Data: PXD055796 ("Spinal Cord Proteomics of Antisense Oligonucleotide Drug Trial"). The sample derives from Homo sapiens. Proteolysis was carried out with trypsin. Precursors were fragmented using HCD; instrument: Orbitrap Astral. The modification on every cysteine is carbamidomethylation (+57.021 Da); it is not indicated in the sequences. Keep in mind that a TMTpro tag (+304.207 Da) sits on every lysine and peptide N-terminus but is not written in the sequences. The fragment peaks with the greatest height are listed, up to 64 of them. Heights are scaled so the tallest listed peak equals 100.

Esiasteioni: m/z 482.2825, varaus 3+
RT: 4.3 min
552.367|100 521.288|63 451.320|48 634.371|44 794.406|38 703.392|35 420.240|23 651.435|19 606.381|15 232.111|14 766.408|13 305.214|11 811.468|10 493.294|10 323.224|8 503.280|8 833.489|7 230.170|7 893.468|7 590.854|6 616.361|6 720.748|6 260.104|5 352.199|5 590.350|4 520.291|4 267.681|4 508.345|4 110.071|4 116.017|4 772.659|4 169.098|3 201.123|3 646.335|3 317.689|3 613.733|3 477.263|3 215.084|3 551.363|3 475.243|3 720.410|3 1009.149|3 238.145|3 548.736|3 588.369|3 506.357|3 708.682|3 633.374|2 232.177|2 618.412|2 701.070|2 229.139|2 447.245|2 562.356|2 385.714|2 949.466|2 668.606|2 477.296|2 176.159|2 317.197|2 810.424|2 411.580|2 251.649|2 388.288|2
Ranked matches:
1. DTLCVTK: 99%
PTMs: only the fixed ones
Elemental formula: C50[13C]14H111N11[15N]4O19S
Calculated mass: 1443.8252 Da
Error: +0.3 ppm
Share of listed intensity explained: 71%
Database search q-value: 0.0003
Organism: Homo sapiens
Precursor neutral mass: 1443.826 Da
Residues the ladder does not order: none
Peak annotations:
451.320: y1
552.367: y2
651.435: y3
811.468: y4
420.240: b1
521.288: b2
634.371: b3
794.406: b4
893.468: b5
267.681: y2-H2O^2+
503.280: b2-H2O
616.361: b3-H2O
493.294: a2
606.381: a3
766.408: a4
201.123: internal-VT
232.111: internal-CV-CO
260.104: internal-CV
305.214: intact tag